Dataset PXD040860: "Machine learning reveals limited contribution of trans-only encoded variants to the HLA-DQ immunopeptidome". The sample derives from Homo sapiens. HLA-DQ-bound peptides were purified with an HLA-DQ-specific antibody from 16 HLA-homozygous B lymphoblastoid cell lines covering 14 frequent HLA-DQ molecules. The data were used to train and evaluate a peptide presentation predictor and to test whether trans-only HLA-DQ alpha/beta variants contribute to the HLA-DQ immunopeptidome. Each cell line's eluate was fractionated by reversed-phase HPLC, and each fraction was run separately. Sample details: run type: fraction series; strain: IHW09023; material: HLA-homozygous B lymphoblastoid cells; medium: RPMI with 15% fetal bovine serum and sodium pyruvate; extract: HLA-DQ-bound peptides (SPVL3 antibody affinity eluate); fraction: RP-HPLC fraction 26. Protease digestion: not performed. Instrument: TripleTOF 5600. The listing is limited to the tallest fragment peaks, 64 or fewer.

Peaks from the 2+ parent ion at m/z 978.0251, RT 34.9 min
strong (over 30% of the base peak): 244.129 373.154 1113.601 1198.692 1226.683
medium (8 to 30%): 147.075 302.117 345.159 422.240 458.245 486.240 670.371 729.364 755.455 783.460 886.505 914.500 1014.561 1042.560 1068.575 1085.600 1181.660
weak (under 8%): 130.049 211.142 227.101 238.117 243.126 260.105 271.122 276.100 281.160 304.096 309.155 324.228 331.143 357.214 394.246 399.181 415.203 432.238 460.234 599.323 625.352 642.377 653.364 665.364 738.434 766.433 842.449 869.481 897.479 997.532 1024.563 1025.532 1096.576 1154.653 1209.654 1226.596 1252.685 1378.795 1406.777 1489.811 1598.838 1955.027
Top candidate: RMATPLLMQALPM(ox)GALPQ
Match probability: 99%
Modifications: oxidation on M13 | Calculated mass: 1954.0202 Da | Share of listed intensity explained: 84% | Bond coverage: 10 of 17 | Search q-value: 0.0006 | Protein: HLA class II histocompatibility antigen gamma chain (CD74, P04233) | Position in protein: 108-125
Peak labels: 147.075 (y1); 244.129 (y2); 357.214 (y3); 729.364 (y7); 842.449 (y8); 460.234 (b4); 670.371 (b6); 783.460 (b7); 914.500 (b8); 1042.560 (b9); 1113.601 (b10); 1226.683 (b11); 1598.838 (b15); 130.049 (y1-NH3); 227.101 (y2-NH3); 665.364 (y7-CH4SO); 271.122 (b2-NH3); 766.433 (b7-NH3); 897.479 (b8-NH3); 1024.563 (b9-H2O); 1025.532 (b9-NH3); 1096.576 (b10-NH3); 1209.654 (b11-NH3); 1406.777 (b13-CH4SO); 432.238 (a4); 642.377 (a6); 755.455 (a7); 886.505 (a8); 1014.561 (a9); 1085.600 (a10); 1198.692 (a11); 1955.027 (p); 211.142 (internal PL); 260.105 (internal MQ); 276.100 (internal M(ox)GA); 302.117 (internal PM(ox)G); 324.228 (internal PLL); 331.143 (internal MQA); 373.154 (internal PM(ox)GA); 415.203 (internal LPM(ox)G); 486.240 (internal PM(ox)GAL)